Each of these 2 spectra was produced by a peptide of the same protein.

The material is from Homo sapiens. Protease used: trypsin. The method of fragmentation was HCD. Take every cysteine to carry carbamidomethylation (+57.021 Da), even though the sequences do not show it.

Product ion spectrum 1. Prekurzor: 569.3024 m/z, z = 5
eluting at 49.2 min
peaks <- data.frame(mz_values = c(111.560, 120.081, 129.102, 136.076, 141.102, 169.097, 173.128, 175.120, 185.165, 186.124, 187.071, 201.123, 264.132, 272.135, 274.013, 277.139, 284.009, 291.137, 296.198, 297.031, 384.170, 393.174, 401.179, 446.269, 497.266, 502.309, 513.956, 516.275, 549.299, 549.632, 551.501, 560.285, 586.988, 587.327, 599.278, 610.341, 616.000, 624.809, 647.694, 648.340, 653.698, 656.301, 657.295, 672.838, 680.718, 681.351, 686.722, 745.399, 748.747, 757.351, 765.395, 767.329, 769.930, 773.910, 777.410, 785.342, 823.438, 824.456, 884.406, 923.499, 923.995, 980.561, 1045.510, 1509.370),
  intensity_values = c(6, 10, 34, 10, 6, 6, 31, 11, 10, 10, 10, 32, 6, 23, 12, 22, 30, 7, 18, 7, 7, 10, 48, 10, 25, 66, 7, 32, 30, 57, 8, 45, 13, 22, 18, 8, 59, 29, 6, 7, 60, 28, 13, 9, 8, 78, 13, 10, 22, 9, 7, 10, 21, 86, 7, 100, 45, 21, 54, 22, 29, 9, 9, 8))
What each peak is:
ion	m/z
b7	785.342
y14 2+	773.910
y12 2+	681.351
y4	502.309
y18 3+	653.698
y17 3+	616.000
y15 3+ M+1	549.632
b8	884.406
b3	401.179
y10 2+	560.285
y15 2+	823.438
internal LS	201.123
y14 3+	516.275
internal LS-CO	173.128
y15 3+	549.299
y17 2+ M+1	923.995
y11 2+	624.809
b6	656.301
y13 3+	497.266
b2	272.135
y21 3+	748.747
y16 3+ M+1	587.327
y17 2+	923.499
b5	599.278
y19 3+	686.722
y16 3+	586.988
y1	175.120
internal GE	187.071
internal GK	186.124
b7 2+	393.174
y13 2+	745.399
b7-H2O	767.329
a7	757.351
y9-NH3	1045.510
y12-NH3 2+	672.838
b5-H2O 2+	291.137
b7-H2O 2+	384.170
y14-NH3 2+	765.395
Possible identities:
  RDEPTGEVLSLVGKLEGTRMGDKAQR, 99%

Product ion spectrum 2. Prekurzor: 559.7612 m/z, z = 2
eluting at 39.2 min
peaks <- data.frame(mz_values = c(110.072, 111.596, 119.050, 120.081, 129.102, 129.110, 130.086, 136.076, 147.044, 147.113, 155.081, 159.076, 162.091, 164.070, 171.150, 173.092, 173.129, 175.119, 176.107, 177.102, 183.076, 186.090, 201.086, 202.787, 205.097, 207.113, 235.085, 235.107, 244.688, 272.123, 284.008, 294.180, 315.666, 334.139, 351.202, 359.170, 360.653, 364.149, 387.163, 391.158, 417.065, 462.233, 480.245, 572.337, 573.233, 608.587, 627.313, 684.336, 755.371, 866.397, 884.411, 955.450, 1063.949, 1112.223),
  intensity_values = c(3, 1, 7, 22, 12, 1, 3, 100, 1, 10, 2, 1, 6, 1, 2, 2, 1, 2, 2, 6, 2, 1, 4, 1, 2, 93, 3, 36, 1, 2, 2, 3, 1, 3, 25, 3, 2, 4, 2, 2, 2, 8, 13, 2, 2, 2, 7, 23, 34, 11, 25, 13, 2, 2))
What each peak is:
ion	m/z
imm Y	136.076
a2	207.113
b2	235.107
y7	755.371
y8	884.411
y3	351.202
y6	684.336
imm F	120.081
y9	955.450
y4	480.245
y1-H2O	129.102
y8-H2O	866.397
y1	147.113
y4-H2O	462.233
y5	627.313
internal GF-CO	177.102
internal AQ[+0.9840]	201.086
b3	364.149
internal GFE	334.139
y1-NH3	130.086
y2	294.180
internal GF	205.097
internal AQ[+0.9840]-CO	173.092
internal GFEG	391.158
internal AQ[+0.9840]A	272.123
Possible identities:
  YAQ[+0.9840]AGFEGFK, 99%

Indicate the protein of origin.
U5 small nuclear ribonucleoprotein 200 kDa helicase (SNRNP200, O75643).